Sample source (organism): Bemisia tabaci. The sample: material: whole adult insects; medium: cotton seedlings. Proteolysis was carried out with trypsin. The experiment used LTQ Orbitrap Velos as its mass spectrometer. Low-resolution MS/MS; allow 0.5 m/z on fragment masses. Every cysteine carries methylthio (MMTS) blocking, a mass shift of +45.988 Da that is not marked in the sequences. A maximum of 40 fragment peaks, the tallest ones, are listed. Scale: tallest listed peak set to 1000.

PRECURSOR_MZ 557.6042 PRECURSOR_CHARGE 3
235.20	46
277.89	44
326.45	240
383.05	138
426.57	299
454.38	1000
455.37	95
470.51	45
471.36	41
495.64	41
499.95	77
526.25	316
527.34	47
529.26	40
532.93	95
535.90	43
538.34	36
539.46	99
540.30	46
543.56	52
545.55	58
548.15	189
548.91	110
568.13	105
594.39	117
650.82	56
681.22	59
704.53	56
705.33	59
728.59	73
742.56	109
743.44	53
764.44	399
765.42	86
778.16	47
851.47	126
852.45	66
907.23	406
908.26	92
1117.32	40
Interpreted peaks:
y(7)(2+) 454.38
y(7) 907.23
b(7) 764.44
a(5) 526.25
b(6)(2+) 326.45
b(7)(2+) 383.05
y(4) 568.13
y(7) M+1 908.26
b(7) M+1 765.42
y(5) 681.22
y(12)-18(2+) 705.33
b(9)(2+) 495.64
y(9) 1117.32
Proposed peptide: RSPNVPLPELCEDR (90%)
Modified residues: only the fixed ones | Formula: C69H115N21O23S2 | Monoisotopic mass: 1669.7916 Da | Cleavages seen: 5 of 13 | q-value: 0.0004 | Protein: La protein (BEMITA_LOCUS8492, A0A9P0F5E0) | Location: 121-134 | Neutral mass: 1669.791 Da | Order taken from the database: R1-V5, P8-E9, C11-R14